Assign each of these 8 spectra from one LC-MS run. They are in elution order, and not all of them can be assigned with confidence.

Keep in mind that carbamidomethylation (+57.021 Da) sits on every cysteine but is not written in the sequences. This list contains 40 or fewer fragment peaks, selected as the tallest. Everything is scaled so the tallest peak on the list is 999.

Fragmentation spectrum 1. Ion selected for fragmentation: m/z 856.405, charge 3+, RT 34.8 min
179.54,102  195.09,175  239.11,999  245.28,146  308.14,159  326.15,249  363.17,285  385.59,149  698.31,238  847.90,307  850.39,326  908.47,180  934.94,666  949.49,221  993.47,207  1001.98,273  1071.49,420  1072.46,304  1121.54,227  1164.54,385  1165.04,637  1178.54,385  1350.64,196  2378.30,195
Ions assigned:
b2: 239.11
b3-H2O: 308.14
b3: 326.15
b7: 698.31
p-NH3^3: 850.39
y18^2: 934.94
y21^2: 1071.49
y23^2: 1164.54
y23^2 M+1: 1165.04
Proposed peptide: THSVSADPSCRPGPGGQGPESATWK at M+1
Confidence in the match: 60%
Measured neutral mass: 2566.193 Da (M+1 peak)

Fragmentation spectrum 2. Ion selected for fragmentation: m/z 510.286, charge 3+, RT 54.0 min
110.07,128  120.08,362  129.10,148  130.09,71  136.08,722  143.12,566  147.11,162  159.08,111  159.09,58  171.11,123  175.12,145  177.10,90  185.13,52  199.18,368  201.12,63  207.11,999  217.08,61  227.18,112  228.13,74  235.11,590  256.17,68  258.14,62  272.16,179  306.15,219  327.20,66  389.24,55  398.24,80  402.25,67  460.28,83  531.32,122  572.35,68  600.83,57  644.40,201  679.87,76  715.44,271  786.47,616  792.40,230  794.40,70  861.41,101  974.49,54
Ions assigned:
y1-H2O: 129.10
y1-NH3: 130.09
a2: 143.12
y1: 147.11
b2: 171.11
b3: 258.14
y11^2: 600.83
y13^2: 679.87
y8: 861.41
y9: 974.49
Proposed peptide: GISALLLNQGN[Deamidated]GDKK
Confidence in the match: 50%
Alternatives: GISALLLN[Deamidated]QGNGDKK, probability 25%; GISALLLNQ[Deamidated]GNGDKK, probability 10%
Measured neutral mass: 1527.836 Da

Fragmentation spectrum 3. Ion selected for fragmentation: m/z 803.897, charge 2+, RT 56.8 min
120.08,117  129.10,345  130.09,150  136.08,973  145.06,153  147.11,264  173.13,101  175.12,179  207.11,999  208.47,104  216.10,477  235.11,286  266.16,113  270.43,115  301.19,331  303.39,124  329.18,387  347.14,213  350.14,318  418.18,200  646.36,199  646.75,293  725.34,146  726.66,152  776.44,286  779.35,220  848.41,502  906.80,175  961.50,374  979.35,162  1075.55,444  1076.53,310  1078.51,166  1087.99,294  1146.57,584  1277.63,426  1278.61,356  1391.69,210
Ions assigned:
b2: 145.06
y1: 175.12
b3: 216.10
a4: 301.19
b4: 329.18
y5: 646.36
y7: 848.41
y8: 961.50
y9: 1075.55
y10: 1146.57
y11: 1277.63
Proposed peptide: SGAIMANLSDTEIQR at M+1
Confidence in the match: 75%
Measured neutral mass: 1605.779 Da (M+1 peak)

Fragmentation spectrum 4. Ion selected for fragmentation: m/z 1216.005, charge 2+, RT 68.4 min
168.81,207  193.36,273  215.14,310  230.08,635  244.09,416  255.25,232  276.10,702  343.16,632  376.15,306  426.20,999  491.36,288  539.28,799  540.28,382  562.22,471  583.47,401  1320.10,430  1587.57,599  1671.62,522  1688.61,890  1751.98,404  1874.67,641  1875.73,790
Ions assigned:
int(LT): 215.14
b2: 230.08
y2-H2O: 244.09
b3: 343.16
y4: 376.15
b4-H2O: 426.20
b5-H2O: 539.28
b5-NH3: 540.28
y6: 562.22
y16: 1587.57
y17: 1688.61
y18: 1874.67
Proposed peptide: DNLTLWTSDTQGDEAEAGEGGEN and a sodium ion in place of a proton (+21.982 Da), position not fixed by the fragments
Confidence in the match: 40%
Measured neutral mass: 2429.995 Da

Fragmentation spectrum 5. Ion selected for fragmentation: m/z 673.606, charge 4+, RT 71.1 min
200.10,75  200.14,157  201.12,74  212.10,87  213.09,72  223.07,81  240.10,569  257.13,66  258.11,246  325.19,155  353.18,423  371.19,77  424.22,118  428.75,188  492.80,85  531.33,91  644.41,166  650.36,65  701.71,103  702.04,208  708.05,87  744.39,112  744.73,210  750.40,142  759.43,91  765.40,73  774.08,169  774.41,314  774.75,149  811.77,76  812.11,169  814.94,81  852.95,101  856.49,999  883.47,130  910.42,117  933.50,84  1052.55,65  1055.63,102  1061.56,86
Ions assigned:
int(AQ): 200.10
int(AK): 200.14
int(PD): 213.09
b2-H2O: 240.10
int(QQ): 257.13
b2: 258.11
b3-H2O: 353.18
b3: 371.19
b4-H2O: 424.22
y8^2: 428.75
y9^2: 492.80
y5: 531.33
y6: 644.41
y20^3: 750.40
y7: 759.43
y14^2: 765.40
y21^3: 774.08
y22^3: 811.77
y22^3 M+1: 812.11
y15^2: 814.94
y8: 856.49
y16^2: 883.47
y19-NH3^2: 1052.55
y10: 1055.63
Proposed peptide: EQLAQQQVHVEMDVAKPDLTAALR at M+1
Confidence in the match: 45%
Alternatives: EQLAQQ[Deamidated]QVHVEMDVAKPDLTAALR, probability 20%; EQLAQQQ[Deamidated]VHVEMDVAKPDLTAALR, probability 15%; EQLAQ[Deamidated]QQVHVEMDVAKPDLTAALR, probability 5%
Measured neutral mass: 2690.395 Da (M+1 peak)

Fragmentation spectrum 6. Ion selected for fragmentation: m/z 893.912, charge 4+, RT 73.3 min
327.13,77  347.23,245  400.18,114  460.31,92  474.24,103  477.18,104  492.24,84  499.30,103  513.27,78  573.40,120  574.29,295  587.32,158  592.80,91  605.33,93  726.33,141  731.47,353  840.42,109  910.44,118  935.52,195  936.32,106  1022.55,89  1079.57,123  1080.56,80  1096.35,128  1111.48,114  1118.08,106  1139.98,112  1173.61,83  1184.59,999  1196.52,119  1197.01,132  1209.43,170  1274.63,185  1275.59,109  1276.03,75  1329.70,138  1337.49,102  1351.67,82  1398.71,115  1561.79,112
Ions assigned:
y3: 347.23
y4: 460.31
y5: 573.40
y7: 731.47
y9: 935.52
b7: 936.32
y10: 1022.55
y11: 1079.57
b8: 1096.35
b19^2: 1139.98
b21^2: 1197.01
b9: 1209.43
b23^2: 1276.03
b10: 1337.49
Proposed peptide: KECENCDCLQGFQ[Deamidated]LTHSLGGGTGSGM[Oxidation]GTLLISK
Confidence in the match: 45%
Alternatives: KECENCDCLQ[Deamidated]GFQLTHSLGGGTGSGM[Oxidation]GTLLISK, probability 25%; KECENCDCLQGFQLTHSLGGGTGSGM[Oxidation]GTLLISK at M+1, probability 10%
Measured neutral mass: 3571.619 Da

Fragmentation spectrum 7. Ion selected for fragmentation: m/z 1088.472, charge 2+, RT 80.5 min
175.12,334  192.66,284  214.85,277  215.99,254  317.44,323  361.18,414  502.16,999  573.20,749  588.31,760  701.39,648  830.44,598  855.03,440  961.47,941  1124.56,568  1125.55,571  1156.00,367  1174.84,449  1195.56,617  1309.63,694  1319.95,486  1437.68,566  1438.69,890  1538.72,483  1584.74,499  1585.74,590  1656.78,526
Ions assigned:
y1: 175.12
y3: 361.18
b4-H2O: 502.16
b5-H2O: 573.20
y6: 588.31
y7: 701.39
y8: 830.44
y9: 961.47
y10: 1124.56
y11: 1195.56
y12: 1309.63
y13: 1438.69
y14: 1585.74
y15: 1656.78
Proposed peptide: EM[Oxidation]QDAFQ[Deamidated]NAYMELGGLGER
Confidence in the match: 70%
Alternatives: EM[Oxidation]QDAFQNAYMELGGLGER at M+1, probability 20%
Measured neutral mass: 2174.929 Da

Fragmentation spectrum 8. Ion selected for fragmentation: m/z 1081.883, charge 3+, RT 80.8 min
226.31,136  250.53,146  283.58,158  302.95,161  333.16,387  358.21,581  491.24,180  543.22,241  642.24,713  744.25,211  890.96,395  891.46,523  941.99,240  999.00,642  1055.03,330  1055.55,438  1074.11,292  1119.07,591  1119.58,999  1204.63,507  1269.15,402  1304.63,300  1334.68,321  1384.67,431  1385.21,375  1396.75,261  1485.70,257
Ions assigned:
b3: 333.16
y3: 358.21
y17^2: 891.46
y18^2: 941.99
y20^2: 999.00
y21^2: 1055.55
y23^2: 1119.58
y25^2: 1204.63
y26^2: 1269.15
b14: 1304.63
y27^2: 1334.68
y28^2: 1385.21
Proposed peptide: FGQAATMEGIGAIGGTPPAFN[Deamidated]RPAPGAEFAPNK
Confidence in the match: 70%
Measured neutral mass: 3242.627 Da

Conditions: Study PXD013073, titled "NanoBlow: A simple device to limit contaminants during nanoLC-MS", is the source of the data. The sample is from Mus musculus. Enzyme: trypsin. These are HCD spectra acquired on Q Exactive.